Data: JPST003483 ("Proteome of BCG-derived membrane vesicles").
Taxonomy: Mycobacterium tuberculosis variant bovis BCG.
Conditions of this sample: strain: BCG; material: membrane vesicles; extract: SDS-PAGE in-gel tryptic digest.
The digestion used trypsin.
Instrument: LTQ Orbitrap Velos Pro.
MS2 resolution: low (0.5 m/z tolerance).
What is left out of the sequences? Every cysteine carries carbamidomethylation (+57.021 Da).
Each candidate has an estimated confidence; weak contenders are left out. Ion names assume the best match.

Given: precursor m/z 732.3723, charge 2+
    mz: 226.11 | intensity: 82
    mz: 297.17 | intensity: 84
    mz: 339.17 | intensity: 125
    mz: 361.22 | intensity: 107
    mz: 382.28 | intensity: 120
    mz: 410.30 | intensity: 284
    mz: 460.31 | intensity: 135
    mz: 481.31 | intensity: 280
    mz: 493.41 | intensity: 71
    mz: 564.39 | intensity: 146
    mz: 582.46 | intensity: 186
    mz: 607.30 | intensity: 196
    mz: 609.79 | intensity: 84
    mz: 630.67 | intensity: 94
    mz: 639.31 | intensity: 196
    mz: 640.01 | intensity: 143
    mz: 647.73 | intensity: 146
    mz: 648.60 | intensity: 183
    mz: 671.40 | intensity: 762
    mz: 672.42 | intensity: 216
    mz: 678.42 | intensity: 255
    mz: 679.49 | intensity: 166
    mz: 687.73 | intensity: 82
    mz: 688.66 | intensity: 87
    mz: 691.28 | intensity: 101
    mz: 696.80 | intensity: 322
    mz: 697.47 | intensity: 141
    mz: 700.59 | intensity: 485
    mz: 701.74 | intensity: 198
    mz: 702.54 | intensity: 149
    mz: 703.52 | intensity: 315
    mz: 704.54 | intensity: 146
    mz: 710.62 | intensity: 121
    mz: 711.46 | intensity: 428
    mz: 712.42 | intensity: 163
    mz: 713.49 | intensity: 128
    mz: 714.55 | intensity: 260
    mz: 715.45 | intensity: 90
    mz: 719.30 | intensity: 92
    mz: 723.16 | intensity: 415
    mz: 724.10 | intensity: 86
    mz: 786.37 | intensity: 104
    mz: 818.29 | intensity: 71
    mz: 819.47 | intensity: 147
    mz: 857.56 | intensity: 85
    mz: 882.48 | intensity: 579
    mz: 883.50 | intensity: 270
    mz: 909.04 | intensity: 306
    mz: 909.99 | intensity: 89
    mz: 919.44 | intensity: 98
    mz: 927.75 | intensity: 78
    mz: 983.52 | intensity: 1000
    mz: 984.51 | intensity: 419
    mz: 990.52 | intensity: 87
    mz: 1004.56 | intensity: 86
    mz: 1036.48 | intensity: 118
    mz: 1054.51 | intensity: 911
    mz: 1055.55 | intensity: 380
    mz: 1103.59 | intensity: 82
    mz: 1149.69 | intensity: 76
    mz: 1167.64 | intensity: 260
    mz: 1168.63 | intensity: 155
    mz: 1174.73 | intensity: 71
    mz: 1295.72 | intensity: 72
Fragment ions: y3 +ADR (361.22); y4 +V (460.31); y5 +M[Oxidation] (607.30); y6 +A (678.42); y8 +FG (882.48); y9 +T (983.52); y10 +A (1054.51); y11 +I (1167.64); y12 +Q (1295.72); y12++ (648.60); y13++ +P (696.80); b3 +APQ (297.17); b4 +I (410.30); b5 +A (481.31); b6 +T (582.46); b8 +FG (786.37); b9 +A (857.56); b10 +M[Oxidation] (1004.56); b11 +V (1103.59); b12 +A (1174.73); y11-H2O (1149.69); b6-H2O (564.39); b7-H2O (711.46); a4 (382.28); precursor-H2O++ (723.16); y8 isotope (883.50); y9 isotope (984.51); y10 isotope (1055.55); y11 isotope (1168.63)
Candidate: APQIATFGAM[Oxidation]VADR (prob. 99%)
Calculated monoisotopic mass: 1462.7238 Da
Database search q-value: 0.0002
Species: Mycobacterium tuberculosis
Neutral mass: 1462.730 Da